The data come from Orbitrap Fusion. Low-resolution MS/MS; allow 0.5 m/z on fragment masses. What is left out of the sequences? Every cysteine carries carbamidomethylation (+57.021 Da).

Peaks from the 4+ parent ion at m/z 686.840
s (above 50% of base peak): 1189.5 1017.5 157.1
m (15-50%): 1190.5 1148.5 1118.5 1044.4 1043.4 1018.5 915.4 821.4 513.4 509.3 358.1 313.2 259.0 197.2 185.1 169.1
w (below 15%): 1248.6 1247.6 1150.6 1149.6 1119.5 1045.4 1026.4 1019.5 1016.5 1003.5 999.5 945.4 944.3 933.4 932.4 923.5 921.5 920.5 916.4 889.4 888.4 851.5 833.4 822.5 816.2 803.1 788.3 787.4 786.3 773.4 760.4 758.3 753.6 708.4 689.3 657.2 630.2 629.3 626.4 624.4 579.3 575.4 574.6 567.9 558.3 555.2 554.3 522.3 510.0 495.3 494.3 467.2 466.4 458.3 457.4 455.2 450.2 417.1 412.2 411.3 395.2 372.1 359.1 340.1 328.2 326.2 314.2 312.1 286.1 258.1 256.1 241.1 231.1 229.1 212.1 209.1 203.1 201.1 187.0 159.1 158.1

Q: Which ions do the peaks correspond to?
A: 185.1 y1 +R(+10.01) | 450.2 y3 +K(+8.01)E | 579.3 y4 +E | 708.4 y5 +E | 821.4 y6 +L | 920.5 y7 +V | 1017.5 y8 +P | 509.3 y8++ | 1148.5 y9 +M | 1247.6 y10 +V | 753.6 y12++ +EE | 803.1 y13++ +V | 851.5 y14++ +P | 286.1 b2 +VW | 494.3 b4 +AH | 657.2 b5 +Y | 786.3 b6 +E | 915.4 b7 +E | 458.3 b7++ | 1043.4 b8 +Q | 522.3 b8++ | 999.5 y8-H2O | 1026.4 b8-NH3 | 258.1 a2 | 629.3 a5 | 758.3 a6 | 159.1 W immonium | 787.4 b6 13C | 822.5 y6 13C | 916.4 b7 13C | 921.5 y7 13C | 1018.5 y8 13C | 1149.6 y9 13C | 1248.6 y10 13C

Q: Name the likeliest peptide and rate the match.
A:
- VWAHYEEQPVEEVMPVLEEK(+8.01)ER(+10.01), 99%